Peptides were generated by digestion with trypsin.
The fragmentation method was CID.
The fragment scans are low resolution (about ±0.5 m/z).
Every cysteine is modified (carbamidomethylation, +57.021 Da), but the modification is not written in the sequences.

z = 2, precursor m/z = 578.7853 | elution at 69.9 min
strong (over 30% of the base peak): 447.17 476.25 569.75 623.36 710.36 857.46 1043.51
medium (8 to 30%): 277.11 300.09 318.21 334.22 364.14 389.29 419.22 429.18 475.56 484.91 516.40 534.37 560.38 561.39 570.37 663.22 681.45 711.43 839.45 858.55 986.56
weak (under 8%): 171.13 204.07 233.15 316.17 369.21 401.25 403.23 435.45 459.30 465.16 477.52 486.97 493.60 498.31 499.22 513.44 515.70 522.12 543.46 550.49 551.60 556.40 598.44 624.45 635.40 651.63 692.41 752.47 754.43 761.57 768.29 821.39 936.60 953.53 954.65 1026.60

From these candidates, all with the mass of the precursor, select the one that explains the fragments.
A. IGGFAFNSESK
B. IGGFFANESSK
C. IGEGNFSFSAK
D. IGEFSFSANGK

It is D, IGEFSFSANGK. The matched b and y ions number 7 for A, 8 for B, 8 for C and 20 for D.

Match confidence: 99%
Matched peaks: 204.07 is y2 +GK; 318.21 is y3 +N; 389.29 is y4 +A; 476.25 is y5 +S; 623.36 is y6 +F; 710.36 is y7 +S; 857.46 is y8 +F; 986.56 is y9 +E; 1043.51 is y10 +G; 171.13 is b2 +IG; 300.09 is b3 +E; 447.17 is b4 +F; 534.37 is b5 +S; 681.45 is b6 +F; 768.29 is b7 +S; 839.45 is b8 +A; 953.53 is b9 +N; 459.30 is y5-NH3; 692.41 is y7-H2O; 484.91 is y9-H2O++; 821.39 is b8-H2O; 419.22 is a4; 429.18 is b4-H2O or y8++; 569.75 is prec-H2O++; 624.45 is y6 iso1; 711.43 is y7 iso1; 858.55 is y8 iso1